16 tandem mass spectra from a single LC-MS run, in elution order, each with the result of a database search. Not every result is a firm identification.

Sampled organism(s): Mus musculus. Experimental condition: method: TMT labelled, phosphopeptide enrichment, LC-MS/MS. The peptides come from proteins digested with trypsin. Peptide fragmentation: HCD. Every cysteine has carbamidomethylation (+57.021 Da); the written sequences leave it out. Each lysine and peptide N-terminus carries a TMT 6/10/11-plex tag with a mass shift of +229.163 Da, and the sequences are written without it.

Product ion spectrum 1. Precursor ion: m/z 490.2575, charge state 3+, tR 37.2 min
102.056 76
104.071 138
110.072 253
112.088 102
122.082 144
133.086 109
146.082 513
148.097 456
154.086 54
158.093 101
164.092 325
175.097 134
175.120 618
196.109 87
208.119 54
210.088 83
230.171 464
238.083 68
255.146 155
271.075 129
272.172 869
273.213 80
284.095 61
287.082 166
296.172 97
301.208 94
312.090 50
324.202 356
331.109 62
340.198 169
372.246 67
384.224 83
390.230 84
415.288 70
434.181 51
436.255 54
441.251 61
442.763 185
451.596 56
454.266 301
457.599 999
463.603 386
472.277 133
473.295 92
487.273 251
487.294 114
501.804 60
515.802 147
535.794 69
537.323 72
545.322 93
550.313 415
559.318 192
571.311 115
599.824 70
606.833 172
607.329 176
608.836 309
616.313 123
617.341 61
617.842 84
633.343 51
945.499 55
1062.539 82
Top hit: AADEKGS[+79.9663]PR, probability 99%
Error: +1.2 ppm
Backbone bonds with an ion: 8 of 8
Residues whose order the peaks leave open: none
Annotated peaks: 457.599 (precursor-H3PO4 3+) | 272.172 (y2) | 175.120 (y1) | 230.171 (tag ion) | 550.313 (b7-H3PO4 2+) | 487.273 (b3) | 442.763 (y6-H3PO4 2+) | 255.146 (y2-NH3) | 515.802 (b6 2+) | 616.313 (b4) | 487.294 (b5 2+) | 112.088 (imm(R-NH3)) | 158.093 (y1-NH3) | 301.208 (b1) | 273.213 (a1) | 102.056 (imm(E)) | 535.794 (y8-H3PO4 2+) | 372.246 (b2)

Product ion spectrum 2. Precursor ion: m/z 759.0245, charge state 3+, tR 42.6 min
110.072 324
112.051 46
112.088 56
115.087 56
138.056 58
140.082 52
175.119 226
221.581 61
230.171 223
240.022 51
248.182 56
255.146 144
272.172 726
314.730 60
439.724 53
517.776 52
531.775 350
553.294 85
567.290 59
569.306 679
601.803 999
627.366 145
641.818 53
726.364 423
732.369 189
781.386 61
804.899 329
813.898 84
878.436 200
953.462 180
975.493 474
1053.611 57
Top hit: STQSGSERAS[+79.9663]PPPDAPEPR, probability 80%
Annotated peaks: 601.803 (b10-H3PO4 2+) | 272.172 (y2) | 569.306 (y5) | 975.493 (y9) | 726.364 (precursor-H3PO4 3+) | 531.775 (b8 2+) | 804.899 (b14-H3PO4 2+) | 175.119 (y1) | 230.171 (tag ion) | 878.436 (y8) | 953.462 (b17-H3PO4 2+) | 255.146 (y2-NH3) | 781.386 (y7) | 567.290 (b9 2+) | 112.088 (imm(R-NH3)) | 439.724 (y8 2+)

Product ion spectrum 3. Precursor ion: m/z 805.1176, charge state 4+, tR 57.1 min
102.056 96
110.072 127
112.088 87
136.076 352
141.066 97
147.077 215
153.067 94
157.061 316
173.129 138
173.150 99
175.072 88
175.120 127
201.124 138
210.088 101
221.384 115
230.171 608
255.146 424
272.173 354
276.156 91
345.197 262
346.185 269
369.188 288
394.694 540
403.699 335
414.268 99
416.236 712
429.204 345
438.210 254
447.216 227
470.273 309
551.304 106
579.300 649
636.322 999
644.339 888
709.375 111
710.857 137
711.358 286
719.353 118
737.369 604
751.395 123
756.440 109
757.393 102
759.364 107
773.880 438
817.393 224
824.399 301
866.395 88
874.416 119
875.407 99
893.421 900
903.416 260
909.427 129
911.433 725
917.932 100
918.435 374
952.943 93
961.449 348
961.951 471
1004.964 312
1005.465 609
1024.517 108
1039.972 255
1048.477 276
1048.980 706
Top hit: DAYGTSSLSSSSNSGS[+79.9663]CKGSDSSPTPR, probability 90%; alternatively DAYGTSSLSSSSNS[+79.9663]GSCKGSDSSPTPR, probability 5%
The site of the modification is ambiguous.
Error: +4.0 ppm
Backbone bonds with an ion: 15 of 26
Residues whose order the peaks leave open: S9-S16, C17-K18, G19-S20, P24-T25
Annotated peaks (first sequence): 636.322 (b4) | 893.421 (b7-H2O) | 644.339 (y6) | 911.433 (b7) | 416.236 (b2) | 579.300 (b3) | 1005.465 (y18-H3PO4 2+ isotope) | 230.171 (tag ion) | 737.369 (b5) | 961.951 (y17-H3PO4 2+ isotope) | 773.880 (y13-H3PO4 2+) | 255.146 (y2-NH3) | 272.173 (y2) | 136.076 (imm(Y)) | 961.449 (y17-H3PO4 2+) | 157.061 (int(SS-H2O)) | 1004.964 (y18-H3PO4 2+) | 470.273 (y4) | 824.399 (b6) | 1048.477 (y19-H3PO4 2+) | 345.197 (b1) | 903.416 (y9) | 817.393 (y14-H3PO4 2+) | 147.077 (int(SS-CO)) | 201.124 (int(SL)) | 173.129 (int(SL-CO)) | 710.857 (y11 2+) | 175.120 (y1) | 874.416 (y15-H3PO4 2+) | 719.353 (b5-H2O) | 709.375 (a5) | 1024.517 (b8) | 759.364 (y7) | 551.304 (a3) | 917.932 (y16-H3PO4 2+) | 175.072 (int(SS)) | 112.088 (imm(R-NH3))

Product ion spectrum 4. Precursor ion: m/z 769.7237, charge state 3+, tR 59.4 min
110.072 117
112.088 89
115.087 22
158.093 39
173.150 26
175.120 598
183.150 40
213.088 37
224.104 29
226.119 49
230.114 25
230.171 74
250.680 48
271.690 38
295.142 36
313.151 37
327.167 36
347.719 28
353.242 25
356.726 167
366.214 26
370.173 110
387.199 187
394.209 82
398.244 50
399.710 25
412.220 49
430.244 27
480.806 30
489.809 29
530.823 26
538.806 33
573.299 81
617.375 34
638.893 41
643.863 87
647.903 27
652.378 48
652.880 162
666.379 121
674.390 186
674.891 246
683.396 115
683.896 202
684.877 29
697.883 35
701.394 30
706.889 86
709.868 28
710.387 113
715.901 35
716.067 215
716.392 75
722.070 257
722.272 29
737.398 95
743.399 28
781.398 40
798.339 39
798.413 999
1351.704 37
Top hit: RRTS[+79.9663]M[+15.9949]PLLNDPQSVPDR, probability 70%; alternatively RRT[+79.9663]SM[+15.9949]PLLNDPQSVPDR, probability 20%
The site of the modification is ambiguous.
Annotated peaks (first sequence): 798.413 (y7) | 175.120 (y1) | 387.199 (y3) | 356.726 (b4-H3PO4 2+) | 370.173 (y3-NH3) | 112.088 (imm(R-NH3)) | 573.299 (y5) | 230.171 (tag ion) | 226.119 (int(PQ)) | 412.220 (int(PQSV)) | 158.093 (y1-NH3) | 271.690 (b2 2+) | 313.151 (int(PQS)) | 213.088 (int(DP)) | 295.142 (int(PQS-H2O)) | 430.244 (b5-H3PO4 2+) | 399.710 (y7 2+)

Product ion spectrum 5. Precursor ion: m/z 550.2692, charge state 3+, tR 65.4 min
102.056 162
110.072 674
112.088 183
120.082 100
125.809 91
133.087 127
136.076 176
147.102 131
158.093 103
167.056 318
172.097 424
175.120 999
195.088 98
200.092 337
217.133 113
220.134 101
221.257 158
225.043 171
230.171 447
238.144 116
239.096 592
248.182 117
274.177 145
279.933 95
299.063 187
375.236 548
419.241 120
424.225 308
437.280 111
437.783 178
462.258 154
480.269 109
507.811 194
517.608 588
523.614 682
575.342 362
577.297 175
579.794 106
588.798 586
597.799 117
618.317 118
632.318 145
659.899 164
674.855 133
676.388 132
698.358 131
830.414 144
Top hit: YS[+79.9663]LEGGRSDSLR, probability 99%
Error: +2.3 ppm
Backbone bonds with an ion: 4 of 11
Residues whose order the peaks leave open: Y1-E4, G5-R7, S8-D9, S10-L11
Annotated peaks: 175.120 (y1) | 517.608 (precursor-H3PO4 3+) | 588.798 (b9-H3PO4 2+) | 375.236 (y3) | 230.171 (tag ion) | 575.342 (b3-H3PO4) | 424.225 (y8 2+) | 112.088 (imm(R-NH3)) | 136.076 (imm(Y)) | 577.297 (y5) | 102.056 (imm(E)) | 462.258 (b2-H3PO4) | 632.318 (b10-H3PO4 2+) | 830.414 (y8-NH3) | 579.794 (y11-H3PO4 2+) | 158.093 (y1-NH3)

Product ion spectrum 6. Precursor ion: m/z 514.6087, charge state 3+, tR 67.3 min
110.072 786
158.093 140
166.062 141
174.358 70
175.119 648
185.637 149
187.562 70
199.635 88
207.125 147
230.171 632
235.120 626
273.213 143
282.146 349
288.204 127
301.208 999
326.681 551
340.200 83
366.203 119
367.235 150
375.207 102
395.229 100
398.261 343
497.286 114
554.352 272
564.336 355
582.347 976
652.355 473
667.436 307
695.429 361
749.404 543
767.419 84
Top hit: APPSLPHS[+79.9663]ASLR, probability 70%; alternatively APPSLPHSAS[+79.9663]LR, probability 25%
The site of the modification is ambiguous.
Annotated peaks (first sequence): 301.208 (b1) | 582.347 (b4) | 110.072 (imm(H)) | 175.119 (y1) | 230.171 (tag ion) | 235.120 (int(PH)) | 326.681 (y6-H3PO4 2+) | 749.404 (y7-H3PO4) | 652.355 (y6-H3PO4) | 695.429 (b5) | 564.336 (b4-H2O) | 282.146 (int(PPS)) | 398.261 (b2) | 667.436 (a5) | 554.352 (a4) | 207.125 (int(PH-CO)) | 273.213 (a1) | 158.093 (y1-NH3) | 288.204 (y2) | 375.207 (y7-H3PO4 2+) | 395.229 (int(PPSL))

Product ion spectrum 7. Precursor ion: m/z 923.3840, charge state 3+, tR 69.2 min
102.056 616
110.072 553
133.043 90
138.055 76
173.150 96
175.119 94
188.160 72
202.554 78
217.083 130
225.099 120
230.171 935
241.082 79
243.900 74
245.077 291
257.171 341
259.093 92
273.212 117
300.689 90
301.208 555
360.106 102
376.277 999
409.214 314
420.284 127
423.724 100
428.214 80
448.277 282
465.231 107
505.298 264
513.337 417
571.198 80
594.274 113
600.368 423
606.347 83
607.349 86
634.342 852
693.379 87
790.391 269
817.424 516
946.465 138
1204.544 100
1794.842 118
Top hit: AFGESS[+79.9663]TESDEDEEEGCSHK, probability 50%; alternatively AFGES[+79.9663]STESDEDEEEGCSHK, probability 35%; alternatively AFGESST[+79.9663]ESDEDEEEGCSHK, probability 5%; alternatively AFGESSTES[+79.9663]DEDEEEGCSHK, probability 5%
The site of the modification is ambiguous.
Annotated peaks (first sequence): 376.277 (y1) | 230.171 (tag ion) | 634.342 (b4) | 102.056 (imm(E)) | 301.208 (b1) | 110.072 (imm(H)) | 817.424 (y5) | 600.368 (y3) | 513.337 (y2) | 257.171 (y2 2+) | 409.214 (y5 2+) | 245.077 (int(DE)) | 448.277 (b2) | 790.391 (b6-H3PO4) | 505.298 (b3) | 946.465 (y6) | 217.083 (int(ES)) | 420.284 (a2) | 225.099 (int(SH)) | 273.212 (a1) | 360.106 (int(DED)) | 1204.544 (y8) | 259.093 (int(EE)) | 300.689 (y3 2+) | 133.043 (imm(C(cam))) | 606.347 (a4) | 241.082 (int(EE-H2O))

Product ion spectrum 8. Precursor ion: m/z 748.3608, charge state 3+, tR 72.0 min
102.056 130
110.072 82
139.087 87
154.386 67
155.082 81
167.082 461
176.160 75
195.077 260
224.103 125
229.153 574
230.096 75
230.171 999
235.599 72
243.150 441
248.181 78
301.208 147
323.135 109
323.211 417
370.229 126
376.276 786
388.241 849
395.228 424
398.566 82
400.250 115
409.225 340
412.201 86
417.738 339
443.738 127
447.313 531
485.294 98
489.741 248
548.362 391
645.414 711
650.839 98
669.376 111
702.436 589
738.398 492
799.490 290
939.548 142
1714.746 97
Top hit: ASPPSS[+79.9663]PCLAS[+79.9663]PGPTAK, probability 95%
Error: +4.2 ppm
Backbone bonds with an ion: 10 of 16
Residues whose order the peaks leave open: P4-S5, S6-S11
Annotated peaks: 230.171 (tag ion) | 388.241 (b2) | 376.276 (y1) | 645.414 (y4) | 702.436 (y5) | 447.313 (y2) | 738.398 (b6-H3PO4) | 323.211 (y4 2+) | 548.362 (y3) | 799.490 (y6) | 301.208 (b1) | 939.548 (y8-H3PO4) | 370.229 (b2-H2O) | 400.250 (y6 2+) | 669.376 (b5) | 485.294 (b3) | 155.082 (int(PG))

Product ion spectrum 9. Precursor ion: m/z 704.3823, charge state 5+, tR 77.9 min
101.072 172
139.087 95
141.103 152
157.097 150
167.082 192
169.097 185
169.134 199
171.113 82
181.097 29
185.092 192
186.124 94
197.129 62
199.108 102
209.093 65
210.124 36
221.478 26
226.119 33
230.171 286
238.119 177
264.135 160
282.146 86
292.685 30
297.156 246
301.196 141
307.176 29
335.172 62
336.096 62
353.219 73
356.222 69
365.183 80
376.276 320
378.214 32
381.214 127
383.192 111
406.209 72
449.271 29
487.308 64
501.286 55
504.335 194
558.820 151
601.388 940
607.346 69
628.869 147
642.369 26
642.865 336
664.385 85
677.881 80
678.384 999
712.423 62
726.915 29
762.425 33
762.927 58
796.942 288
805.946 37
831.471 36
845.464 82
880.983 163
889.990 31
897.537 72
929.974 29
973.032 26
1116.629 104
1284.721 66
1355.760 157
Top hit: AAEEKEPAAPAS[+79.9663]PAPSPVPSPTPAQPQK, probability 95%
Error: +7.9 ppm
Backbone bonds with an ion: 12 of 27
Residues whose order the peaks leave open: A1-E3, E4-E6, S12-A14, P15-T22, P23-Q25
Annotated peaks: 678.384 (b9 2+) | 601.388 (y3) | 642.865 (b8 2+) | 376.276 (y1) | 796.942 (b12-H3PO4 2+) | 230.171 (tag ion) | 297.156 (int(PAQ)) | 169.134 (int(PV-CO)) | 504.335 (y2) | 167.082 (int(PS-H2O)) | 185.092 (int(PS)) | 169.097 (int(PA)) | 101.072 (imm(Q)) | 880.983 (b14-H3PO4 2+) | 264.135 (int(PSP-H2O)) | 1355.760 (b9) | 141.103 (int(PA-CO)) | 558.820 (b6 2+) | 157.097 (int(PS-CO)) | 301.196 (y3 2+) | 381.214 (int(PSPV)) | 383.192 (int(PSPT)) | 1116.629 (b6) | 199.108 (int(PT)) | 282.146 (int(PSP)) | 171.113 (int(PT-CO)) | 845.464 (b13-H3PO4 2+) | 897.537 (y6) | 607.346 (b7 2+) | 1284.721 (b8) | 487.308 (y2-NH3) | 197.129 (int(PV)) | 712.423 (y4-NH3) | 336.096 (int(PAS[+79.9663])) | 762.927 (b11 2+ isotope) | 501.286 (b3) | 226.119 (int(QP)) | 762.425 (b11 2+) | 292.685 (y3-NH3 2+) | 929.974 (b14 2+) | 726.915 (b10 2+) | 181.097 (int(PT-H2O)) | 449.271 (y6 2+) | 973.032 (b16-H3PO4 2+)

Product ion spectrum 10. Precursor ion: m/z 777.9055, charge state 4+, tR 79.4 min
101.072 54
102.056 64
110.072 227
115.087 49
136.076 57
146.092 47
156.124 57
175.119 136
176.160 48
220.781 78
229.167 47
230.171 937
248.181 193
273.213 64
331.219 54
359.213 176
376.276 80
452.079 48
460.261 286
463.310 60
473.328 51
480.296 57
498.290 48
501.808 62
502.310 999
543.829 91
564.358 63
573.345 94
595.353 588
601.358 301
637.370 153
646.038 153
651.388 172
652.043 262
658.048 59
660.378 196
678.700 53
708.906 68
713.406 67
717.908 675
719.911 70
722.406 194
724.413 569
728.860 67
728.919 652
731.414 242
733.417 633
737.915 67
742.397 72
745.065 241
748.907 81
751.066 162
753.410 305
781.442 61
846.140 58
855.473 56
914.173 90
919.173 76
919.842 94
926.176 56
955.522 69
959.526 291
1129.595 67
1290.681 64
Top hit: ETISAIDTS[+79.9663]PKENT[+79.9663]PVRSTSK, probability 85%; alternatively ETISAIDT[+79.9663]SPKENT[+79.9663]PVRSTSK, probability 10%
The site of the modification is ambiguous.
Error: +5.4 ppm
Backbone bonds with an ion: 11 of 20
Residues whose order the peaks leave open: I6-D7, T8-T14, P15-R17
Annotated peaks (first sequence): 502.310 (y7 2+) | 230.171 (tag ion) | 753.410 (precursor-H3PO4 4+) | 959.526 (b7) | 460.261 (b2) | 731.414 (b5) | 660.378 (b4) | 359.213 (b1) | 651.388 (y4) | 573.345 (b3) | 543.829 (y8-H3PO4 2+) | 376.276 (y1) | 1129.595 (b9-H3PO4) | 713.406 (b5-H2O) | 102.056 (imm(E)) | 564.358 (y3) | 463.310 (y2) | 331.219 (a1)

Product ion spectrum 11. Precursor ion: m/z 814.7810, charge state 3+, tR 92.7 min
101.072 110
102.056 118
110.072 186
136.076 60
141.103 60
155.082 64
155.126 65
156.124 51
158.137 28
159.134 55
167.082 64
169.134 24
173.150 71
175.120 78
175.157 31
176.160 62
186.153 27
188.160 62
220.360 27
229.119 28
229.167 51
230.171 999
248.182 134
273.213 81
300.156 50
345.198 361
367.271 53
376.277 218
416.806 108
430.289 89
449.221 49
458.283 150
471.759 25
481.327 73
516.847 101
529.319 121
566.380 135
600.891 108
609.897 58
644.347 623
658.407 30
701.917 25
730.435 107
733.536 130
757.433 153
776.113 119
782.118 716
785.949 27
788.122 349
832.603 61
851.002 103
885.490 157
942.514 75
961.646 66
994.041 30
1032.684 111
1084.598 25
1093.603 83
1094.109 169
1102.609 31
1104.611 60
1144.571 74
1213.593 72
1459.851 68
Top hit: DLADLQGSDS[+79.9663]VAEVKK, probability 98%
Error: +7.7 ppm
Backbone bonds with an ion: 14 of 15
Residues whose order the peaks leave open: S8-D9
Annotated peaks: 230.171 (tag ion) | 782.118 (precursor-H3PO4 3+) | 644.347 (b4) | 345.198 (b1) | 376.277 (y1) | 885.490 (b6) | 757.433 (b5) | 458.283 (b2) | 566.380 (y6 2+) | 733.536 (y2) | 529.319 (b3) | 102.056 (imm(E)) | 1032.684 (y5) | 101.072 (imm(Q)) | 600.891 (y7-H3PO4 2+) | 416.806 (y3 2+) | 730.435 (y10-H3PO4 2+) | 851.002 (y12-H3PO4 2+) | 516.847 (y5 2+) | 430.289 (a2) | 942.514 (b7) | 1144.571 (b9) | 481.327 (y4 2+) | 1213.593 (b10-H3PO4) | 1459.851 (y10-H3PO4) | 961.646 (y4) | 832.603 (y3) | 367.271 (y2 2+) | 300.156 (int(LAD)) | 658.407 (y8-H3PO4 2+) | 229.119 (int(DL)) | 701.917 (y9-H3PO4 2+)

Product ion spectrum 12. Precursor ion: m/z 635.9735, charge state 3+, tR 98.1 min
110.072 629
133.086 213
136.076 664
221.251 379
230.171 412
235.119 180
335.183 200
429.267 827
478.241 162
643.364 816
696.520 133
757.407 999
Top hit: AQVDNLLY[+79.9663]DSPGAHP, probability 60%; alternatively AQVDNLLYDS[+79.9663]PGAHP, probability 30%
The site of the modification is ambiguous.
Annotated peaks (first sequence): 757.407 (b5) | 429.267 (b2) | 643.364 (b4) | 136.076 (imm(Y)) | 110.072 (imm(H)) | 230.171 (tag ion) | 235.119 (y2-H2O) | 478.241 (y5)

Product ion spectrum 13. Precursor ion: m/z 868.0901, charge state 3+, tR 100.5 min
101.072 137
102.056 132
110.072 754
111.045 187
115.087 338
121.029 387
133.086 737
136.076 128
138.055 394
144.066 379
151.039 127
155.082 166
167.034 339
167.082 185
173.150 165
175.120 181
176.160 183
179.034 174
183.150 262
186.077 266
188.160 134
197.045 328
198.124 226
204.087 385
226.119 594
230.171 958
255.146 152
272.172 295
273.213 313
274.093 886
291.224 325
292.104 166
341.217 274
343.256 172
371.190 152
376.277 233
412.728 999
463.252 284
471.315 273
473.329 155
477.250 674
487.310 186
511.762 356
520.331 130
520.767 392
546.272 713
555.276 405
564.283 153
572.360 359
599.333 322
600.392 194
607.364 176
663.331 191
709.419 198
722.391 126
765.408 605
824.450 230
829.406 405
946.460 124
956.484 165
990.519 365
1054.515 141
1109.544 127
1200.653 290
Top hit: LQTHDESSLPLPQPS[+79.9663]PFM[+15.9949]PR, probability 99%
Error: -0.6 ppm
Backbone bonds with an ion: 11 of 19
Residues whose order the peaks leave open: L9-S15, P16-M18
Annotated peaks: 412.728 (b5 2+) | 230.171 (tag ion) | 110.072 (imm(H)) | 477.250 (b6 2+) | 765.408 (b12-H2O 2+) | 829.406 (y7-H3PO4) | 555.276 (b8-H2O 2+) | 520.767 (b7 2+) | 572.360 (b3) | 511.762 (b7-H2O 2+) | 599.333 (y5-CH4SO) | 272.172 (y2) | 471.315 (b2) | 824.450 (b5) | 709.419 (b4) | 663.331 (y5) | 175.120 (y1) | 343.256 (b1) | 564.283 (b8 2+) | 255.146 (y2-NH3) | 1054.515 (y9-H3PO4) | 101.072 (imm(Q)) | 102.056 (imm(E)) | 1109.544 (b8-H2O)

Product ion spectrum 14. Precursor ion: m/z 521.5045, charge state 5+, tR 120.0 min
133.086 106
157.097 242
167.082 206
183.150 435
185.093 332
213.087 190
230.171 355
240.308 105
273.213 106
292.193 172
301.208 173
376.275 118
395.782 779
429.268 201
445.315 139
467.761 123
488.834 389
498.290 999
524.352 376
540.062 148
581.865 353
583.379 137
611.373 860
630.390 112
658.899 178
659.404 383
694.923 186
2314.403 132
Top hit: AQS[+79.9663]LPLPSLAGPDASVGKK, probability 98%
Error: +6.0 ppm
Backbone bonds with an ion: 10 of 18
Residues whose order the peaks leave open: S3-A10, G17-K18
Annotated peaks: 498.290 (b3-H3PO4) | 611.373 (b4-H3PO4) | 395.782 (y3 2+) | 488.834 (y5 2+) | 524.352 (y6 2+) | 230.171 (tag ion) | 581.865 (y7 2+) | 185.093 (int(PS)) | 157.097 (int(VG)) | 167.082 (int(PS-H2O)) | 429.268 (b2) | 213.087 (int(PD)) | 658.899 (y9 2+) | 301.208 (b1) | 445.315 (y4 2+) | 376.275 (y1) | 630.390 (y8 2+) | 273.213 (a1)

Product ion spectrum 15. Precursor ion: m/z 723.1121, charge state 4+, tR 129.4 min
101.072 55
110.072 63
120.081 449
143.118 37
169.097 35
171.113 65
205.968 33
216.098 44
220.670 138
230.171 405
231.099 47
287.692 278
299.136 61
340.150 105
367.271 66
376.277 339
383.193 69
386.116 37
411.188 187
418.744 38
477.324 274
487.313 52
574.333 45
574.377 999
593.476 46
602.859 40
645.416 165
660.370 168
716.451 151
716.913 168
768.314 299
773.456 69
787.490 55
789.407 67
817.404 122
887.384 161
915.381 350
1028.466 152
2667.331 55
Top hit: S[+79.9663]QEGGFLSQTEECGLGLAAAPTK, probability 90%
Error: +5.5 ppm
Backbone bonds with an ion: 9 of 22
Residues whose order the peaks leave open: S1-G5, S8-L17
Annotated peaks: 574.377 (y3) | 120.081 (imm(F)) | 230.171 (tag ion) | 915.381 (b6) | 376.277 (y1) | 768.314 (b5) | 287.692 (y3 2+) | 477.324 (y2) | 645.416 (y4) | 887.384 (a6) | 1028.466 (b7) | 716.451 (y5) | 817.404 (b6-H3PO4) | 171.113 (int(GL)) | 787.490 (y6) | 101.072 (imm(Q)) | 231.099 (int(TE)) | 216.098 (int(SQ)) | 143.118 (int(GL-CO)) | 169.097 (int(AP))

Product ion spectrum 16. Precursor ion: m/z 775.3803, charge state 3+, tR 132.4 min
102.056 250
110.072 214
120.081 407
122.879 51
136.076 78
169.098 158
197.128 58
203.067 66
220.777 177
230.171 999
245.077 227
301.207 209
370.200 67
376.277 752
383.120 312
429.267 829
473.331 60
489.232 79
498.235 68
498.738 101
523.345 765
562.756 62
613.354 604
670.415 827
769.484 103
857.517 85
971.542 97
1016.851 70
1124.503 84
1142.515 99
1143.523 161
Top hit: AQPSSS[+79.9663]EDELDSVFFK, probability 55%; alternatively AQPSS[+79.9663]SEDELDSVFFK, probability 40%
The site of the modification is ambiguous.
Annotated peaks (first sequence): 230.171 (tag ion) | 429.267 (b2) | 670.415 (y3) | 523.345 (y2) | 376.277 (y1) | 613.354 (b4) | 120.081 (imm(F)) | 102.056 (imm(E)) | 245.077 (int(ED)) | 301.207 (b1) | 769.484 (y4) | 1142.515 (b9-H3PO4) | 971.542 (y6) | 203.067 (int(DS))